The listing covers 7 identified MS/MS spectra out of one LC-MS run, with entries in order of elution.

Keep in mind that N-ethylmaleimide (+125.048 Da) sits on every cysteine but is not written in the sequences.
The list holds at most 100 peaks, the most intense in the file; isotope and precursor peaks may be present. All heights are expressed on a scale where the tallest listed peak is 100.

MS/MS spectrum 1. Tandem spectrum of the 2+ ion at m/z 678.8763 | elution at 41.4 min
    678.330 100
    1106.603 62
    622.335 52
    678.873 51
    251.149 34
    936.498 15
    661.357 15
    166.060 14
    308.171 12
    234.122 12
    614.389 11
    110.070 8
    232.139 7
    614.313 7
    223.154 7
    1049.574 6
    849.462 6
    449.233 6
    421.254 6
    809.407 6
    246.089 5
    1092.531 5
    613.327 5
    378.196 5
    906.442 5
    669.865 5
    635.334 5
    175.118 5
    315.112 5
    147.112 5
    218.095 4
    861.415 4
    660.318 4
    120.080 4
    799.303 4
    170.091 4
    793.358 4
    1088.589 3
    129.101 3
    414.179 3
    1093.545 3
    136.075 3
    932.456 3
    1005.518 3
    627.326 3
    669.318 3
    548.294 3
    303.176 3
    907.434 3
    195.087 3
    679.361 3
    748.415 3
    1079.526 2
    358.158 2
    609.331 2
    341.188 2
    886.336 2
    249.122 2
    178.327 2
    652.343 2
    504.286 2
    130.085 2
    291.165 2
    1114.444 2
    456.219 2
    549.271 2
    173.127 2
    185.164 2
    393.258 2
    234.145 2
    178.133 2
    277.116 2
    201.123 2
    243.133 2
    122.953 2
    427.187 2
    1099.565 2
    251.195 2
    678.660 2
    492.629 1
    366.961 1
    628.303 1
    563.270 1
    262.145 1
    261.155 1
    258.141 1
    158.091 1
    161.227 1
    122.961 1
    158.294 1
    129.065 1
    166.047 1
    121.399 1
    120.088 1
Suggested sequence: IHGLSTLSVASGSK
Estimated confidence: 99%
Modified residues: none | Molecular formula: C58H101N17O20 | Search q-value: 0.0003 | Neutral mass: 1355.738 Da | Order not fixed by the main ion series: none
Peak labels:
imm(H) 110.070
y1-H2O 129.101
y1-NH3 130.085
y1 147.112
internal LS-CO 173.127
internal HG 195.087
internal LS 201.123
a2 223.154
y2 234.145
b2 251.149
internal GLS 258.141
y3 291.165
b3 308.171
y4 378.196
a4 393.258
b4 421.254
y5 449.233
y6 548.294
b6 609.331
y13-H2O(2+) 613.327
y13(2+) 622.335
y7 635.334
precursor-H2O(2+) 669.865
precursor(2+) 678.873
y8 748.415
y9 849.462
y10 936.498
y11 1049.574
y12-H2O 1088.589
y12 1106.603

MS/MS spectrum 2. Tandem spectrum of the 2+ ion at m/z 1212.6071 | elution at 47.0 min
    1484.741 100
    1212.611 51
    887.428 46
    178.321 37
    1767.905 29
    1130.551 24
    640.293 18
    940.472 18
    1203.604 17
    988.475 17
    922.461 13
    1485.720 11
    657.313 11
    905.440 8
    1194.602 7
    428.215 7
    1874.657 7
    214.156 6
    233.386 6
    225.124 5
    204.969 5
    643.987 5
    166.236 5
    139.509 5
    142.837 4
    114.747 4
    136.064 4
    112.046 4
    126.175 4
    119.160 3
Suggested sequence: QIEGQTPSVPASVAATPNGAASQSR
Estimated confidence: 90%
Modified residues: none | Molecular formula: C100H166N32O38 | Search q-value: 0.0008 | Neutral mass: 2423.200 Da | Order not fixed by the main ion series: Q1-G4, Q5-T6, P7-V9, P10-V13, P17-R25
Peak labels:
a2 214.156
b2-NH3 225.124
b4 428.215
b6-NH3 640.293
b6 657.313
y9 887.428
b9-H2O 922.461
b9 940.472
y10 988.475
y12 1130.551
precursor-H2O(2+) 1203.604
precursor(2+) 1212.611
y16 1484.741
y19 1767.905

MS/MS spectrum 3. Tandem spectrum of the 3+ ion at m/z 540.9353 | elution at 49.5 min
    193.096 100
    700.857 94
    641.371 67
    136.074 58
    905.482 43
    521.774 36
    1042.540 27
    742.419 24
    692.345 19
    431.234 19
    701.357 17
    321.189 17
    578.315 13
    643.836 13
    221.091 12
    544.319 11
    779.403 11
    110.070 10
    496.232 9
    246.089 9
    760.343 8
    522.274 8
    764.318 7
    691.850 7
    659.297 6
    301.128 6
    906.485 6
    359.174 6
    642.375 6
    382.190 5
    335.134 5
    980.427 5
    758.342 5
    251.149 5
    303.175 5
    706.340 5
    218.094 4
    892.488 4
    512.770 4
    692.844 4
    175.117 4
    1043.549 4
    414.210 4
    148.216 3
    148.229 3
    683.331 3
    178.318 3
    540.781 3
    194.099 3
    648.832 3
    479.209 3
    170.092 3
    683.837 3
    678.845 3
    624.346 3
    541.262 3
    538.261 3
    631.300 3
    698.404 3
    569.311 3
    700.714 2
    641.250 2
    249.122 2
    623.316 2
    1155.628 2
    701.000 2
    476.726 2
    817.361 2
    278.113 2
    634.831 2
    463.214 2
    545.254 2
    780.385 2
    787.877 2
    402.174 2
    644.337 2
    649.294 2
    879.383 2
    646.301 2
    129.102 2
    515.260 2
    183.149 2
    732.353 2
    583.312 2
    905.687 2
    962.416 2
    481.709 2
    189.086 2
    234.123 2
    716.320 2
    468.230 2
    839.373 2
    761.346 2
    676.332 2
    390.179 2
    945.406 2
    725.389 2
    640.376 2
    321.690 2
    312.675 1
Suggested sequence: GYNMIHYTPLQQR
Estimated confidence: 99%
Modified residues: none | Molecular formula: C72H109N21O20S | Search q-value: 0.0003 | Neutral mass: 1619.784 Da | Order not fixed by the main ion series: G1-Y2
Peak labels:
imm(H) 110.070
imm(Y) 136.074
y1 175.117
a2 193.096
a2+i 194.099
internal NM-CO 218.094
b2 221.091
internal NM 246.089
internal IH 251.149
internal YN 278.113
internal HY 301.128
y2 303.175
y5-NH3(2+) 312.675
y5(2+) 321.189
y5(2+)+i 321.690
b3 335.134
internal NMI 359.174
internal MIH 382.190
internal HYT 402.174
y3-NH3 414.210
y3 431.234
b8-H2O(2+) 481.709
internal NMIH 496.232
y8-H2O(2+) 512.770
internal IHYT 515.260
y8(2+) 521.774
y8(2+)+i 522.274
y4 544.319
internal MIHY 545.254
y9-H2O(2+) 569.311
y9(2+) 578.315
y5-NH3 624.346
y10-H2O(2+) 634.831
y5 641.371
y5+i 642.375
y10(2+) 643.836
y10(2+)+i 644.337
y11-H2O(2+) 691.850
y11-NH3(2+) 692.345
y11-NH3(2+)+i 692.844
y11(2+) 700.857
y11(2+)+i 701.357
b6 716.320
y6-NH3 725.389
y6 742.419
b7 879.383
y7 905.482
y7+i 906.485
b8-H2O 962.416
b8 980.427
y8 1042.540
y8+i 1043.549
y9 1155.628
Further peaks fit a co-eluting peptide: HESLAYGVDWSDGGK (3+, m/z 540.91): y5 463.214, b5 538.261, y6 649.294, b7 758.342, y7 764.318

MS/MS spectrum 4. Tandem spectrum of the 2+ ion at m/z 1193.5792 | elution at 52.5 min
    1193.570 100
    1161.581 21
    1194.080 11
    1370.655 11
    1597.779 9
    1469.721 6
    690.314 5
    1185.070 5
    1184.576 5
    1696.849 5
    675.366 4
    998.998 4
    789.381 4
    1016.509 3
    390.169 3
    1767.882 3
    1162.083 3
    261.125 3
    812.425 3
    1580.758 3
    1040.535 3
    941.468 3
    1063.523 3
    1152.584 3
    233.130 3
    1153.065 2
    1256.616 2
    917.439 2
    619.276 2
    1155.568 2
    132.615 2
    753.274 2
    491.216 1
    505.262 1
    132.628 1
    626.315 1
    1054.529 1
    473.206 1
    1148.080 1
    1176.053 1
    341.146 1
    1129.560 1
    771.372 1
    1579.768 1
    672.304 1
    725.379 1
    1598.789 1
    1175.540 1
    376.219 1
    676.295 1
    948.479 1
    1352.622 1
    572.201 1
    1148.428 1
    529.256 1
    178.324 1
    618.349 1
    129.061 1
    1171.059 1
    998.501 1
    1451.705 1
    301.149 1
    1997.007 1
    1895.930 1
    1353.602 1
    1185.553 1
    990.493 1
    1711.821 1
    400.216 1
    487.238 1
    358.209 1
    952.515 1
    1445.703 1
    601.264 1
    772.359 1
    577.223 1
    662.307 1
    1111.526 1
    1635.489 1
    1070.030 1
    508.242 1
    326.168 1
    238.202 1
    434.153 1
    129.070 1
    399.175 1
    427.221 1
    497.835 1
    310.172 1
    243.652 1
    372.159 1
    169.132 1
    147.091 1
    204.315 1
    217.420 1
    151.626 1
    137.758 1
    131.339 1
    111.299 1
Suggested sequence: M[+15.9949]IETQAVQVNTDVEHGLEQTK
Estimated confidence: 99%
Modified residues: oxidation on M1 | Molecular formula: C99H164N28O38S | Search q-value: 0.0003 | Taxon: Rhodotorula toruloides | Neutral mass: 2385.144 Da | Order not fixed by the main ion series: M1-I2, Q19-K21
Peak labels:
a2 233.130
b2 261.125
internal TQA 301.149
b3-CH4SO 326.168
y3-H2O 358.209
b3-H2O 372.159
y3 376.219
b3 390.169
internal TQAV 400.216
b4-CH4SO 427.221
b4-H2O 473.206
b4 491.216
y4 505.262
b5-H2O 601.264
y5 618.349
b5 619.276
b6-CH4SO 626.315
b6-H2O 672.304
y6 675.366
b6 690.314
b7-CH4SO 725.379
b7-H2O 771.372
b7-NH3 772.359
b7 789.381
y7 812.425
b8 917.439
y8 941.468
y17(2+) 948.479
b9-CH4SO 952.515
y18-NH3(2+) 990.493
b9-H2O 998.501
y18(2+) 998.998
b9 1016.509
y9 1040.535
y19(2+) 1063.523
b20-H2O(2+) 1111.526
y10 1155.568
precursor-CH4SO(2+) 1161.581
precursor-CH4SO(2+)+i 1162.083
precursor-H2O(2+) 1184.576
precursor-H2O(2+)+i 1185.070
y11 1256.616
y12 1370.655
b13 1445.703
y13-H2O 1451.705
y13 1469.721
y14-H2O 1579.768
y14-NH3 1580.758
y14 1597.779
y14+i 1598.789
y15 1696.849
y16 1767.882
y17 1895.930
y18 1997.007

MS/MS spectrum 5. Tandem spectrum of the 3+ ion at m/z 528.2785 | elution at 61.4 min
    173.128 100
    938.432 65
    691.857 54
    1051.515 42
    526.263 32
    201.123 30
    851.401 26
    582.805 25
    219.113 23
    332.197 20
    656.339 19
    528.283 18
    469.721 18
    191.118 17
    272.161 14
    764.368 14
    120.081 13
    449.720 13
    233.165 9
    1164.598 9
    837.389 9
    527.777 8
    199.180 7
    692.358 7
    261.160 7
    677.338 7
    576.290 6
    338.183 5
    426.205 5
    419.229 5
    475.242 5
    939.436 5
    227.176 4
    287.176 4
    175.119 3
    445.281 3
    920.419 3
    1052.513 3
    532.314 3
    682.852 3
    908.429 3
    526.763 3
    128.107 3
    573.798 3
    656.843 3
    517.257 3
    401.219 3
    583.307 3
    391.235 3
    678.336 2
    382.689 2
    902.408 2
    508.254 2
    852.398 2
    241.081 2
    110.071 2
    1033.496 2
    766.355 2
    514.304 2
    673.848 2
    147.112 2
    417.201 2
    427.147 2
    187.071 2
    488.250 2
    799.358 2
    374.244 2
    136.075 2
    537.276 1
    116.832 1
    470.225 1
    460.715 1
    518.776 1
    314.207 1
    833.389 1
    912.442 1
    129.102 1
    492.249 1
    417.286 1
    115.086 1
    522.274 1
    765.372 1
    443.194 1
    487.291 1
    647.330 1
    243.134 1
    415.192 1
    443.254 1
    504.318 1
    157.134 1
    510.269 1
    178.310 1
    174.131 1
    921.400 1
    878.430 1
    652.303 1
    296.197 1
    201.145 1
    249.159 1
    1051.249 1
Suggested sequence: SIAFILSSSTTHYR
Estimated confidence: 99%
Modified residues: none | Molecular formula: C71H111N19O22 | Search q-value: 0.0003 | Neutral mass: 1581.814 Da | Order not fixed by the main ion series: S1-I2
Peak labels:
imm(H) 110.071
imm(F) 120.081
imm(Y) 136.075
a2 173.128
a2+i 174.131
y1 175.119
internal AF-CO 191.118
internal IL-CO 199.180
b2 201.123
internal AF 219.113
internal IL 227.176
internal FI-CO 233.165
internal FI 261.160
b3 272.161
internal ILS-H2O 296.197
internal ILS 314.207
internal IAF 332.197
y2 338.183
internal FIL 374.244
y6(2+) 382.689
a4 391.235
b4-H2O 401.219
y7-H2O(2+) 417.201
b4 419.229
y7(2+) 426.205
internal IAFI 445.281
y8-H2O(2+) 460.715
y8(2+) 469.721
y8(2+)+i 470.225
y3 475.242
a5 504.318
b5-H2O 514.304
y9-H2O(2+) 517.257
precursor-H2O(3+) 522.274
y9(2+) 526.263
y9(2+)+i 526.763
precursor(3+) 528.283
b5 532.314
y10-H2O(2+) 573.798
y4 576.290
y10(2+) 582.805
y10(2+)+i 583.307
y11-H2O(2+) 647.330
y11(2+) 656.339
y11(2+)+i 656.843
y5 677.338
y5+i 678.336
y12-H2O(2+) 682.852
y12(2+) 691.857
y12(2+)+i 692.358
y6 764.368
y6+i 765.372
y7-H2O 833.389
y7 851.401
y7+i 852.398
y8-H2O 920.419
y8-NH3 921.400
y8 938.432
y8+i 939.436
y9 1051.515
y9+i 1052.513
y10 1164.598

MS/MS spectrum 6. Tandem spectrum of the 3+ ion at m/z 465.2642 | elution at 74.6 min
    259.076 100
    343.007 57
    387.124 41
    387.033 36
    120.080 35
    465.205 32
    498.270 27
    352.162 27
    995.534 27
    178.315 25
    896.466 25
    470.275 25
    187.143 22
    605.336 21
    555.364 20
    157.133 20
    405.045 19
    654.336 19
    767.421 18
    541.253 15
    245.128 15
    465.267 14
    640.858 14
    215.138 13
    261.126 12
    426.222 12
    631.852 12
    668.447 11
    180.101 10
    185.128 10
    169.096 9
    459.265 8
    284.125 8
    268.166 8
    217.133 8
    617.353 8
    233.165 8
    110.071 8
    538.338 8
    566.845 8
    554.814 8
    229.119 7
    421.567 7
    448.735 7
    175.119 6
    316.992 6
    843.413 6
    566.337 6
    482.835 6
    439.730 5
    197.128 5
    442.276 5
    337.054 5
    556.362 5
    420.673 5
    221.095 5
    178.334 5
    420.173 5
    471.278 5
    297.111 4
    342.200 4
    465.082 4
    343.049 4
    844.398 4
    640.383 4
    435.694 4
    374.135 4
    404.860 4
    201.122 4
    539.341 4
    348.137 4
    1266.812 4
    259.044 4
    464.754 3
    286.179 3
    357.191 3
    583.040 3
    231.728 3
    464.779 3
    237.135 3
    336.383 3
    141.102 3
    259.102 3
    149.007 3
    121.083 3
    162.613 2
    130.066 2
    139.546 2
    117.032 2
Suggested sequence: LATIVEIIDHNR
Estimated confidence: 99%
Modified residues: none | Molecular formula: C61H104N18O19 | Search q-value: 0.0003 | Neutral mass: 1392.771 Da | Order not fixed by the main ion series: H10-N11
Peak labels:
imm(H) 110.071
a2 157.133
y1 175.119
b2 185.128
b3-H2O 268.166
b3 286.179
y3 426.222
y7-H2O(2+) 439.730
y7(2+) 448.735
precursor-H2O(3+) 459.265
precursor(3+) 465.267
y8(2+) 498.270
y4 541.253
y9(2+) 554.814
y10(2+) 605.336
y11-H2O(2+) 631.852
y11(2+) 640.858
y5 654.336
y6 767.421
y7 896.466
y8 995.534

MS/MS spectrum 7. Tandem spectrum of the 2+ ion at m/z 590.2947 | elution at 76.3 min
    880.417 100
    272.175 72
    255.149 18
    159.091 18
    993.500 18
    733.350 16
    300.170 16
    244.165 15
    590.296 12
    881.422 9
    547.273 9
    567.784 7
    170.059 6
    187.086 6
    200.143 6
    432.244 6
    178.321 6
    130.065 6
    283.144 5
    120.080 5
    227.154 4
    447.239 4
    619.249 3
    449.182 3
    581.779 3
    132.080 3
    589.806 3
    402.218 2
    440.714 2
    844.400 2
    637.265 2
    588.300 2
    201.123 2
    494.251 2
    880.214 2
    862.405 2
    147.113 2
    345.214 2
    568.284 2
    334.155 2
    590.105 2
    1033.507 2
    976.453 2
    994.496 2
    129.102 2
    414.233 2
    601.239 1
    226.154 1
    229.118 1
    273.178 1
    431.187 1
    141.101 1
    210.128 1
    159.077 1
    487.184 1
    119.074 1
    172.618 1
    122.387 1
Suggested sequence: WIFWDSTPK
Estimated confidence: 99%
Modified residues: none | Molecular formula: C59H78N12O14 | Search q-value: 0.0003 | Neutral mass: 1178.575 Da | Order not fixed by the main ion series: none
Peak labels:
imm(F) 120.080
y1-H2O 129.102
y1 147.113
imm(W) 159.091
y2-H2O 226.154
y2 244.165
a2 272.175
a2+i 273.178
b2 300.170
internal FW 334.155
y3 345.214
y4-H2O 414.233
y4 432.244
y7(2+) 440.714
b3 447.239
internal FWD 449.182
y5 547.273
precursor-NH3(2+) 581.779
precursor(2+) 590.296
y6 733.350
y7-H2O 862.405
y7 880.417
y7+i 881.422
y8 993.500
y8+i 994.496

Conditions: Species listed for the study: Yarrowia lipolytica and Rhodotorula toruloides. Sample conditions: strain: IFO0880; material: cells; method: label-free data-dependent acquisition, Orbitrap Fusion Lumos. Proteins were cut into peptides with trypsin. Peptide fragmentation: HCD.